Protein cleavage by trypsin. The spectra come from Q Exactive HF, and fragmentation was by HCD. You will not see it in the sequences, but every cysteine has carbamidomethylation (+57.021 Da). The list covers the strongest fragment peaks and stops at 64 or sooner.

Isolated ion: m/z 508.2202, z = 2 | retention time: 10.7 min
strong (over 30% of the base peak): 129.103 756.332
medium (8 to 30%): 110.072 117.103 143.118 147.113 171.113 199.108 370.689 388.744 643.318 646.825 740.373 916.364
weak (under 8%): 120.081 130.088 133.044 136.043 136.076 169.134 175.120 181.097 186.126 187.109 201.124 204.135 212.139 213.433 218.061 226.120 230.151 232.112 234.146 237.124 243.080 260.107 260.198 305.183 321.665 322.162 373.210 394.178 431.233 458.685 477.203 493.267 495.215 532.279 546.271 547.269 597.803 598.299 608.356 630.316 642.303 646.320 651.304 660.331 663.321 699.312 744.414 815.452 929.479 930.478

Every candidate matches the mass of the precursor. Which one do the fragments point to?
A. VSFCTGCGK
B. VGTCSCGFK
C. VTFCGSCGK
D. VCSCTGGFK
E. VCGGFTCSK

The answer is E, VCGGFTCSK. How many b and y ions match? 5 for A, 3 for B, 5 for C, 5 for D and 10 for E.

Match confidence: secure
Annotated peaks:
- 129.103: y1-H2O
- 756.332: y7
- 916.364: y8
- 147.113: y1
- 699.312: y6
- 458.685: y8^2
- 260.107: b2
- 130.088: y1-NH3
- 495.215: y4
- 232.112: a2
- 120.081: immonium F
- 394.178: y3
- 133.044: immonium C(cam)
- 642.303: y5
- 234.146: y2